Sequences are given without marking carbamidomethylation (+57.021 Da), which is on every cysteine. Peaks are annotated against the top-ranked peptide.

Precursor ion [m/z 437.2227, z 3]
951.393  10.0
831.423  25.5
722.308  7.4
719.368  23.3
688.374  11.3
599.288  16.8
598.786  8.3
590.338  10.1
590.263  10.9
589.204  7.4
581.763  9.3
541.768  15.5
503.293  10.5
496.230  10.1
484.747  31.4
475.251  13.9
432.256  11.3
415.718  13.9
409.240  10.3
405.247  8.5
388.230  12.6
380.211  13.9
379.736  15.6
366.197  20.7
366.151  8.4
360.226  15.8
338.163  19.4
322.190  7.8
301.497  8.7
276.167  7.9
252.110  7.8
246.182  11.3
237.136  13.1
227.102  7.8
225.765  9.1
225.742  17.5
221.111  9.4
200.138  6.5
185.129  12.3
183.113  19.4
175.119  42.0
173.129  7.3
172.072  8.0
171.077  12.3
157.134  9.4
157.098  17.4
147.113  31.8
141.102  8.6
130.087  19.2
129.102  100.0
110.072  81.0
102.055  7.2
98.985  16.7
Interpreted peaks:
102.055	immonium E
110.072	immonium H
129.102	y1-H2O
130.087	y1-NH3
147.113	y1
200.138	a2
246.182	y2
252.110	int. GGH
360.226	y3
366.151	int. NGGH
475.251	y4
484.747	y9++
541.768	y11++
598.786	y12++
831.423	y8
Top hit: INGGHGEAVDNVK
Probability: 0.99
Not ruled out: none found
Molecular formula: C54H88N18O20 | Calculated monoisotopic mass: 1308.6422 Da | Precursor error: +3.1 ppm | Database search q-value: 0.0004 | Measured neutral mass: 1308.646 Da | Stretches of unproven order: G6-V9

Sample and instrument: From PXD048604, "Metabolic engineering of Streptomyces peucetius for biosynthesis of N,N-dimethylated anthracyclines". The sample is from Streptomyces peucetius subsp. caesius. Proteolysis was carried out with trypsin. MS/MS on Q Exactive HF, fragmentation by HCD.